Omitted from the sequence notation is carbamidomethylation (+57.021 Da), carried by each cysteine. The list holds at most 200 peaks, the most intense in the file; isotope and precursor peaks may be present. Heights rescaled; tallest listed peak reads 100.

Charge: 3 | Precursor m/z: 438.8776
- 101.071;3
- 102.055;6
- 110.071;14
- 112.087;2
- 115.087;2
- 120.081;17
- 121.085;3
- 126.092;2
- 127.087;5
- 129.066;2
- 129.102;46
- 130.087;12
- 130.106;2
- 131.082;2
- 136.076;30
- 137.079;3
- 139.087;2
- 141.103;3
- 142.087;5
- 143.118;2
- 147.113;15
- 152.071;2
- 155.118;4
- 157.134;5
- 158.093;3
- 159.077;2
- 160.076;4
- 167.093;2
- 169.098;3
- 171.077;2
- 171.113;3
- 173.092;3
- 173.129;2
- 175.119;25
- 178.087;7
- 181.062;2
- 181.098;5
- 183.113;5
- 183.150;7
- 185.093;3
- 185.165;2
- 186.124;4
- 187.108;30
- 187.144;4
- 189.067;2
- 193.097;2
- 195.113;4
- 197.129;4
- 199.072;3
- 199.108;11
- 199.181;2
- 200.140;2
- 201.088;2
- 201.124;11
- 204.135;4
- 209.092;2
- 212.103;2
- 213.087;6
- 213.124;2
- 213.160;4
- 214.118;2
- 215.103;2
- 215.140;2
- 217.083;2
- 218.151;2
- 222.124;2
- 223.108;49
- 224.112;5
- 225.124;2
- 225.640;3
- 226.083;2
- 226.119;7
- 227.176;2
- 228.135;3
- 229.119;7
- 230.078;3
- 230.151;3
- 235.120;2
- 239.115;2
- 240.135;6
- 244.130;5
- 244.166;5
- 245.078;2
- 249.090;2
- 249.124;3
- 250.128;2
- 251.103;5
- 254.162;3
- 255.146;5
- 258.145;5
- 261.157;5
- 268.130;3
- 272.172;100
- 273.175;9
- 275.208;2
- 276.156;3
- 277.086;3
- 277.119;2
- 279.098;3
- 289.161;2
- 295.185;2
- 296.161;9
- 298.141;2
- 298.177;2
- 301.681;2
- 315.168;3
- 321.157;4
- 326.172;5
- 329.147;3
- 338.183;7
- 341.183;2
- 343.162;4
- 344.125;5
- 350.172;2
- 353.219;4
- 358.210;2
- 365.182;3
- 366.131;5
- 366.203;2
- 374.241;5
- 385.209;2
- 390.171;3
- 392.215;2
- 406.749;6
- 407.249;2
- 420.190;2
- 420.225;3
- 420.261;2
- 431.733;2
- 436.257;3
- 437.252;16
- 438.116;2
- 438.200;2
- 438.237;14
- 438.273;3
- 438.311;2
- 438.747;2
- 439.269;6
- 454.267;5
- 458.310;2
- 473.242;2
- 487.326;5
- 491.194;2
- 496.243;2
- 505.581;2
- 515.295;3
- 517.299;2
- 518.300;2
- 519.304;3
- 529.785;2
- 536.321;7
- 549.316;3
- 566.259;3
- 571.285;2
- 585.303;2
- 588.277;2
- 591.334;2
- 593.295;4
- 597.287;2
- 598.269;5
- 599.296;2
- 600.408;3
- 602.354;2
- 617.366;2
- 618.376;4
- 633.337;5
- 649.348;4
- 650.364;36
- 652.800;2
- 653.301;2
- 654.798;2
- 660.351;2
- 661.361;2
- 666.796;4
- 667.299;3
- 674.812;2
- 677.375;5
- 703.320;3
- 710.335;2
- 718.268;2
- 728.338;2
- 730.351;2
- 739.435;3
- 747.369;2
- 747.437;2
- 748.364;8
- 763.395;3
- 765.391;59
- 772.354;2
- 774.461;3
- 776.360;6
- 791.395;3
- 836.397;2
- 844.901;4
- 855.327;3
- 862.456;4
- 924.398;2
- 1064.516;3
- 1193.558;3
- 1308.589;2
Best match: no reliable match
Measured neutral mass: 1313.611 Da

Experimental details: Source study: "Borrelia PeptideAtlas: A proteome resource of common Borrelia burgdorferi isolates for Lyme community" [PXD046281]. The sample was obtained from Borreliella burgdorferi. Recorded for this sample: run type: fraction series; strain: B31-5A4; extract: total proteome, high pH reversed-phase fractionation; fraction: fraction 10.